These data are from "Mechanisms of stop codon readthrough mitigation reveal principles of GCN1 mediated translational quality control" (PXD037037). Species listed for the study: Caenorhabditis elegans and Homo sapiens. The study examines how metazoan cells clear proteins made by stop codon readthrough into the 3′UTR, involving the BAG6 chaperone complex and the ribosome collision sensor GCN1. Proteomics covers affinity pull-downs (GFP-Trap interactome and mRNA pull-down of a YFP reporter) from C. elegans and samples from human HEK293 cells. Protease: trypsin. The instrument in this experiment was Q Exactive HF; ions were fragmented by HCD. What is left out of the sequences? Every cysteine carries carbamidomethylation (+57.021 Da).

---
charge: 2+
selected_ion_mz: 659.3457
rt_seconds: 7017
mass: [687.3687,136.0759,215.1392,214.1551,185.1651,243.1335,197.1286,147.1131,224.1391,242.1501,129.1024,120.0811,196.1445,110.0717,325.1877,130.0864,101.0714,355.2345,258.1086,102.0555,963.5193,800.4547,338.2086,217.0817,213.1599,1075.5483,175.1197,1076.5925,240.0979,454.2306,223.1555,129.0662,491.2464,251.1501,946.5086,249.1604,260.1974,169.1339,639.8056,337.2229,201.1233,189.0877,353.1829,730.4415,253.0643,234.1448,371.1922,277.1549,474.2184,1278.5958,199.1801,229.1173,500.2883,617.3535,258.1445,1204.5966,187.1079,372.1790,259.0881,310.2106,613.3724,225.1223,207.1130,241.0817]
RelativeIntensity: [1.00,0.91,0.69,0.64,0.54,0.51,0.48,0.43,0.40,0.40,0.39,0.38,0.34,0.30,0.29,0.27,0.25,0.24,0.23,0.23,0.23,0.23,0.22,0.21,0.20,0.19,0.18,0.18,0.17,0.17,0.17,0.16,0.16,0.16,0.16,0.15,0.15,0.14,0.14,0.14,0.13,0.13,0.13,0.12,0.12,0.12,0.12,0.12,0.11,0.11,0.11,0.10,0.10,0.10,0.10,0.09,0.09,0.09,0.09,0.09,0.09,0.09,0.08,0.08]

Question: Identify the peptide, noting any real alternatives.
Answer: IEESELEEVLK - 99%

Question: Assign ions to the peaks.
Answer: imm E at 102.0555, y1-H2O at 129.1024, y1-NH3 at 130.0864, y1 at 147.1131, a2 at 215.1392, b2-H2O at 225.1223, b2 at 243.1335, y2 at 260.1974, b3 at 372.1790, y5 at 617.3535, y6 at 730.4415, y8 at 946.5086, y9 at 1075.5483, y10 at 1204.5966
Probably co-isolated: QLIYLPVQESK, charge 2, m/z 659.38; its peaks: y2 at 234.1448, b2 at 242.1501, b3 at 355.2345, y4 at 491.2464, y6 at 687.3687, y7 at 800.4547, y8 at 963.5193